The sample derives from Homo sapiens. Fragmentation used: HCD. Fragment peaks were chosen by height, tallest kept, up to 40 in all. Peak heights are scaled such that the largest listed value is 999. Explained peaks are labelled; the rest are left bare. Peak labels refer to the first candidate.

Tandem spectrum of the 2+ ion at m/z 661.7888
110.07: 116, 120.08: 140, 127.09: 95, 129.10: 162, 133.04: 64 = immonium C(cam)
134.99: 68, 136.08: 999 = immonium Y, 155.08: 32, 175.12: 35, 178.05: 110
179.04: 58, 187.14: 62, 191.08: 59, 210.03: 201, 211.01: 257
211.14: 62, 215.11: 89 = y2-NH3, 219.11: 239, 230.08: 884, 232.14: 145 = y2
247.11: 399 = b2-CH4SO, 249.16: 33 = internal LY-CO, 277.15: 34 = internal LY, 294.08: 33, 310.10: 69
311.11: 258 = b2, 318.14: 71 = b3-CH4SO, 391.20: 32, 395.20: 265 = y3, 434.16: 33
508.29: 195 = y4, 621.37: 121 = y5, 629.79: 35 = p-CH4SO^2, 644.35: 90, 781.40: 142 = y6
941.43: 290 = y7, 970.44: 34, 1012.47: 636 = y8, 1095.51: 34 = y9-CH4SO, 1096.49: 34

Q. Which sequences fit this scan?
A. YM(ox)AC(cam)C(cam)LLYRG (prob. 0.99)